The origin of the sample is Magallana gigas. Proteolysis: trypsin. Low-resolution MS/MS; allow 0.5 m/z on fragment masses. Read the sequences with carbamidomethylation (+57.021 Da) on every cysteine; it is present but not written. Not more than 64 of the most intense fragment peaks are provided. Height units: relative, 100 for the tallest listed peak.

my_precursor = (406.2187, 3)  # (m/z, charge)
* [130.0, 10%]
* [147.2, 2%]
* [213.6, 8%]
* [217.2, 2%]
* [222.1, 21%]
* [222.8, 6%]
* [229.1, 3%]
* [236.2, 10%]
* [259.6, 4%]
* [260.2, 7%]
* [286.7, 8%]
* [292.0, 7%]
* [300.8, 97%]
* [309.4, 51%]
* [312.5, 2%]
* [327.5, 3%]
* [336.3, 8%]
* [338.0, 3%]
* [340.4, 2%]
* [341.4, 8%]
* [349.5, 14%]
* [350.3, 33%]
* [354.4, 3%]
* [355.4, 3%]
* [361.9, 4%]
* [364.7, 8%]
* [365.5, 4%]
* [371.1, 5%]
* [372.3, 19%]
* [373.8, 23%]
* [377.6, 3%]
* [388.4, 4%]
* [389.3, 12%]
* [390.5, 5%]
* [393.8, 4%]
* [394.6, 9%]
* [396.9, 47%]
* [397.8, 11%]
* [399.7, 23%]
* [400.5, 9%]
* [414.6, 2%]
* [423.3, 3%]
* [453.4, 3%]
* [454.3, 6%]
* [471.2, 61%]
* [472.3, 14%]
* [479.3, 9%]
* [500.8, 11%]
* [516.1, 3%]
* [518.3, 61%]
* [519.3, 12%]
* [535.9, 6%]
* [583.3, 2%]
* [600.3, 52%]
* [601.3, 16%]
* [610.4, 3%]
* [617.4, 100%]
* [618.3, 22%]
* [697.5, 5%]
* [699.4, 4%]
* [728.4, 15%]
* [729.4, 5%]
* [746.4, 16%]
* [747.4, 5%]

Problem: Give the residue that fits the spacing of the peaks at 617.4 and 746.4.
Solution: A difference of 129.0 is observed; it matches glutamate (E), residue mass 129.0.

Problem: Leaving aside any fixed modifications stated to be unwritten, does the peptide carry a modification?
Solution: No, there is none to report.

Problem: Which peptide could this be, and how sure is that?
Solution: KDQVEVEELK (confidence 99%)

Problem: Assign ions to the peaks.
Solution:
147.2	y1
236.2	b4(2+)
260.2	y2
300.8	b5(2+)
309.4	y5(2+)
350.3	b6(2+)
364.7	y6-H2O(2+)
372.3	b3 or y3-NH3
373.8	y6(2+)
389.3	y3
423.3	y7(2+)
454.3	b4-NH3
471.2	b4
472.3	b4+i
479.3	b8(2+)
518.3	y4
519.3	y4+i
600.3	b5
601.3	b5+i
617.4	y5
618.3	y5+i
699.4	b6
728.4	y6-H2O
746.4	y6
747.4	y6+i

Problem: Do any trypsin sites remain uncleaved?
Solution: n = 1; after K1.

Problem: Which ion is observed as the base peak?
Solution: The peak at m/z 617.4 is assigned to y5, which represents the last 5 residues (VEELK), charge 1+.

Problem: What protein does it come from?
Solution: Stress-70 protein, mitochondrial (CGI_10016162, K1P9D0), residues 641 to 650 (not unique: other genes encoding it, 7).